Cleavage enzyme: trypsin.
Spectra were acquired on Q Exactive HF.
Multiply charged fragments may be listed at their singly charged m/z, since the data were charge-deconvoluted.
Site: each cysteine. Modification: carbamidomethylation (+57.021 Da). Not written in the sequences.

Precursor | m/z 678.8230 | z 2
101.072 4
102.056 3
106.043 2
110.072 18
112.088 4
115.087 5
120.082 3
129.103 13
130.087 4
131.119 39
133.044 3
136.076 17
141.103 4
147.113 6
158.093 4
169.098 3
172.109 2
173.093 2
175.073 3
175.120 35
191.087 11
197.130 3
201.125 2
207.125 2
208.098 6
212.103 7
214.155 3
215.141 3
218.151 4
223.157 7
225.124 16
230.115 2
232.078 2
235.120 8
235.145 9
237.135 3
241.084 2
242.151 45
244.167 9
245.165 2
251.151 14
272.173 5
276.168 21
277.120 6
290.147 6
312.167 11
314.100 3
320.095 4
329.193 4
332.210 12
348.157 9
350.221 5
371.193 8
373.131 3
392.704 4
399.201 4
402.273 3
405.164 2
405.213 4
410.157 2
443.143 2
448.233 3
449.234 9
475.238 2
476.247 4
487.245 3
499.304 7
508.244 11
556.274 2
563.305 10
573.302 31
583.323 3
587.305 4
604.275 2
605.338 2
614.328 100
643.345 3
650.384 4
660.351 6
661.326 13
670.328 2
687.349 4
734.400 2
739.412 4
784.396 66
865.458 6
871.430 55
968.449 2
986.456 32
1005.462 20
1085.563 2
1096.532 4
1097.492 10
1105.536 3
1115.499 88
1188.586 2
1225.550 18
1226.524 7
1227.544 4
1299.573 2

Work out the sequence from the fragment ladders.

A neutral mass of 1355.631 Da follows from the precursor at m/z 678.8230 with charge 2+.

y ladder, read from the C-terminal end, beginning with water plus a proton (19.018):
y1 175.120: +156.102 = R
y2 276.168: +101.048 = T
y3 405.213: +129.045 = E
y4 476.247: +71.034 = A
y5 573.302: +97.055 = P
y6 687.349: +114.047 = N
y7 784.396: +97.047 = P
y8 871.430: +87.034 = S
y9 986.456: +115.026 = D
y10 1115.499: +129.043 = E
From the end of the y ladder to the whole peptide (MH+): 241.14 = perhaps L/I + Q (order unknown)

The b series goes from the N-terminus, and its starting value is a proton (1.007):
b2 242.151: +241.144 = perhaps L/I + Q (order unknown)
b3 371.193: +129.042 = E

Partial sequence: <241.144>EDSPNPAETR.

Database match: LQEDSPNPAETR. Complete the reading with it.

241.144: LQ, 241.143 by calculation
The whole peptide comes to 1355.632 Da, against 1355.631 measured.

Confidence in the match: 0.99
Identified fragments: immonium Q (101.07), immonium E (102.06), immonium R-NH3 (112.09), int(PA-CO) (141.10), y1-NH3+ (158.09), int(PA) (169.10), y1+ (175.12), int(PN) (212.10), a2+ (214.16), b2-NH3+ (225.12), b2+ (242.15), y2+ (276.17), b3+ (371.19), y7++ (392.70), y3+ (405.21), y4+ (476.25), y5-NH3+ (556.27), y5+ (573.30), y6+ (687.35), y7+ (784.40), y8+ (871.43), y9-H2O+ (968.45), y9+ (986.46), y10-H2O+ (1097.49), y10+ (1115.50), y11-H2O+ (1225.55), y11-NH3+ (1226.52)